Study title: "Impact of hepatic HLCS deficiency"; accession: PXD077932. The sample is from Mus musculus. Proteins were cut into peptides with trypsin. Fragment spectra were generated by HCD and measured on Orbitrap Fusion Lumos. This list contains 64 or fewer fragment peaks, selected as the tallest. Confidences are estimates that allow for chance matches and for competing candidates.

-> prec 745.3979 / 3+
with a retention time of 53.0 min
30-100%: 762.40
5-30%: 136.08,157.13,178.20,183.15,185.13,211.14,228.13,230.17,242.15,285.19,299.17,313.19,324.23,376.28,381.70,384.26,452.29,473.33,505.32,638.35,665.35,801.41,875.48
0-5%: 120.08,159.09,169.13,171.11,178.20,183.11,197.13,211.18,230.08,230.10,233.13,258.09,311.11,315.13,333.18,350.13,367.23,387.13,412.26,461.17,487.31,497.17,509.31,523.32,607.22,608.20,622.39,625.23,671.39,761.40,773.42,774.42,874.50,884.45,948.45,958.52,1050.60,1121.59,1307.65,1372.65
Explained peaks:
* 762.40 = y(4)
* 665.35 = y(3)
* 376.28 = y(1)
* 242.15 = b(3)
* 505.32 = y(2)
* 211.14 = internal PL
* 230.17 = cleaved tag
* 381.70 = y(4)++
* 313.19 = b(4)
* 157.13 = a(2)
* 299.17 = internal IQG
* 136.08 = imm Y
* 183.15 = internal PL-CO
* 228.13 = internal GAV
* 875.48 = y(5)
* 285.19 = a(4)
* 452.29 = internal PLIQ
* 638.35 = internal PLIQGE
* 324.23 = internal PLI
* 384.26 = a(5)
* 185.13 = b(2)
* 412.26 = b(5)
* 258.09 = internal PC(cam)
* 230.10 = internal PC(cam)-CO
* 311.11 = internal YM(ox)
* 1307.65 = y(9)-CH4SO
* 350.13 = internal GEY
* 958.52 = y(6)-CH4SO
* 315.13 = internal QGE
* 1121.59 = y(7)-CH4SO
* 197.13 = internal VP
* 497.17 = internal GEYM(ox)
* 333.18 = y(3)++
* 622.39 = b(7)
* 387.13 = internal PC(cam)E
* 487.31 = y(2)-H2O
* 169.13 = internal VP-CO
* 509.31 = b(6)
* 171.11 = internal IG
Match: AIGAVPLIQGEYM(ox)IPC(cam)EK(tmt)
Match confidence: 99%
Formula: C97[13C]4H165N22[15N]O29S2 | Matched intensity: 83% | Backbone bonds with an ion: 11 of 17 | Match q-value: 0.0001 | Residues the ladder does not order: A1-I2, I8-M13